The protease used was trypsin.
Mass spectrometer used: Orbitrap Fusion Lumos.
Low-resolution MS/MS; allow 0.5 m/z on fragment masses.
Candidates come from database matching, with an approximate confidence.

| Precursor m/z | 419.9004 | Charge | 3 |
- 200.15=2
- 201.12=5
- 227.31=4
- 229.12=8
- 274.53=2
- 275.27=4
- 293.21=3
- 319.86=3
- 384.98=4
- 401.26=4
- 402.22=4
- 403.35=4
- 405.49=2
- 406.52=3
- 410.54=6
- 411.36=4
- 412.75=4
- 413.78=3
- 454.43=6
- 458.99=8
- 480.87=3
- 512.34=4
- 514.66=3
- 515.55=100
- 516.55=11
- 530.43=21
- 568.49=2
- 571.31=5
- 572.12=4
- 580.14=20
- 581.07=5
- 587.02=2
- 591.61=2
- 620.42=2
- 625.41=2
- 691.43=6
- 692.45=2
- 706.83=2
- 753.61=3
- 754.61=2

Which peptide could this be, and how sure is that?
VELYDAIGHLK
Estimated probability: 99%

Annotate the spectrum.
{"201.12": "a2", "229.12": "b2", "319.86": "y6(2+)", "454.43": "y4", "458.99": "y8(2+)", "515.55": "y9(2+)", "580.14": "y10(2+)", "691.43": "b6", "692.45": "b6 13C", "753.61": "y7", "754.61": "y7 13C"}

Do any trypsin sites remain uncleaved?
None.